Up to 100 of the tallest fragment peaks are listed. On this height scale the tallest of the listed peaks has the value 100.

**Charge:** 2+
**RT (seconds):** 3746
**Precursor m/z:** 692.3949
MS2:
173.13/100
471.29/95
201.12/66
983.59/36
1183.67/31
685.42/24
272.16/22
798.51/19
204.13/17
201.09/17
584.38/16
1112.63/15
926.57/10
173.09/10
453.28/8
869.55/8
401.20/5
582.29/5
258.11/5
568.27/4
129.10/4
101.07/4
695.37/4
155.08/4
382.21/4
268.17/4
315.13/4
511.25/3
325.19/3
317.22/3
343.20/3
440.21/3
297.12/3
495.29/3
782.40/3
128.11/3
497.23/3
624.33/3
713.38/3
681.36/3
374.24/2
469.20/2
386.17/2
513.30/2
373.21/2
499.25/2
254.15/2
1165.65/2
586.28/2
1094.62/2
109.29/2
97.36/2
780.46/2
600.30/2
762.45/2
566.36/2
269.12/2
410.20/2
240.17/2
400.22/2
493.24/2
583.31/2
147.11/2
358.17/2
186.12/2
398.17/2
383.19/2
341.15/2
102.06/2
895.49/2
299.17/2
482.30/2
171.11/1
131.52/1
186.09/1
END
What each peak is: y(1) at 147.11, y(2) at 204.13, y(3) at 317.22, y(4) at 374.24, y(5) at 471.29, y(6) at 584.38, y(7) at 685.42, y(8) at 798.51, y(9) at 869.55, y(10) at 926.57, y(11) at 983.59, y(12) at 1112.63, y(13) at 1183.67, b(2) at 201.12, b(3) at 272.16, b(4) at 401.20, b(7) at 586.28, y(1)-H2O at 129.10, y(2)-H2O at 186.12, y(12)-H2O at 1094.62, y(13)-H2O at 1165.65, b(3)-H2O at 254.15, b(4)-H2O at 383.19, b(5)-H2O at 440.21, b(6)-H2O at 497.23, b(7)-H2O at 568.27, b(8)-H2O at 681.36, b(9)-H2O at 782.40, b(10)-H2O at 895.49, a(2) at 173.13, a(4) at 373.21, internal PG at 155.08, internal VA at 171.11, internal AE-CO at 173.09, internal GGA at 186.09, internal AE at 201.09, internal AEG at 258.11, internal LPG at 268.17, internal GGAL at 299.17, internal AEGG at 315.13, internal PGIG at 325.19, internal GALT at 343.20, imm(E) at 102.06
Proposed peptide: TVAEGGALTLPGIGK (firm)
PTMs: none
Precursor mass error: -1.2 ppm
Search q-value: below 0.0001
Protein match: Histone family protein DNA-binding protein (Pden_0405, A1AZ25)
Protein's organism: Paracoccus denitrificans
Neutral mass: 1382.775 Da
Order taken from the database: T1-V2

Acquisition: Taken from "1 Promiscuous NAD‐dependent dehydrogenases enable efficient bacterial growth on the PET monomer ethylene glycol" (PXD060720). Sampled organism(s): Paracoccus denitrificans SD1. Experimental condition: material: cells. Digestion of the proteins employed trypsin. Instrument = Orbitrap Exploris 480; fragmentation = HCD.